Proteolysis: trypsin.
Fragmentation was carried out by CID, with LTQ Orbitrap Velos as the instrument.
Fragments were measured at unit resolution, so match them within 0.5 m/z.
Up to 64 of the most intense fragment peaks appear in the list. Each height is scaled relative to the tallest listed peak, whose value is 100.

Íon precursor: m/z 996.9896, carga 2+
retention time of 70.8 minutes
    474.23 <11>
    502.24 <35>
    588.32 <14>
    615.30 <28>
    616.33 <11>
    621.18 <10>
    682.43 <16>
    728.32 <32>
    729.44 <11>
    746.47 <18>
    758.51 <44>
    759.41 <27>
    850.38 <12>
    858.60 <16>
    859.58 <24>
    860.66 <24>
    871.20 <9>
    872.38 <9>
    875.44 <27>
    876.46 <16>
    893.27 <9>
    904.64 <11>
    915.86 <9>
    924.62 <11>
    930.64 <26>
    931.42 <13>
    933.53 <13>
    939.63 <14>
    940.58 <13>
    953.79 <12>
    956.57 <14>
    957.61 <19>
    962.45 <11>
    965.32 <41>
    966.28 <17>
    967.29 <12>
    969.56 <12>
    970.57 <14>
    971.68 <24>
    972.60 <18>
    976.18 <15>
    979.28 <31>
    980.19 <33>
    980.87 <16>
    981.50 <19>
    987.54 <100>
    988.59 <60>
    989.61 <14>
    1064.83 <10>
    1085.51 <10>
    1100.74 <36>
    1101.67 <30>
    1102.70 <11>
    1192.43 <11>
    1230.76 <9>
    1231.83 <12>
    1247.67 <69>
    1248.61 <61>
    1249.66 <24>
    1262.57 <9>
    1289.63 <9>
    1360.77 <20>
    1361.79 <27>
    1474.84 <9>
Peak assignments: 474.23 -> y4, 588.32 -> y5, 758.51 -> y7, 859.58 -> y8, 930.64 -> y9, 987.54 -> y10, 1100.74 -> y11, 1247.67 -> y12, 1360.77 -> y13, 746.47 -> b7, 969.56 -> y10-H2O, 970.57 -> y10-NH3, 502.24 -> b5-H2O, 615.30 -> b6-H2O, 875.44 -> b8-H2O, 616.33 -> b6-H2O 13C, 759.41 -> y7 13C, 876.46 -> b8-H2O 13C, 1101.67 -> y11 13C, 1248.61 -> y12 13C
Rank 1: EM(+15.99)GADLIM(+15.99)IGATGLNAVER [firm, 99%]
Molecular formula: C82H141N23O30S2; Calculated mass: 1991.9656 Da; Error: -0.5 ppm; Bonds covered: 9 of 18; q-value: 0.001; Measured neutral mass: 1991.965 Da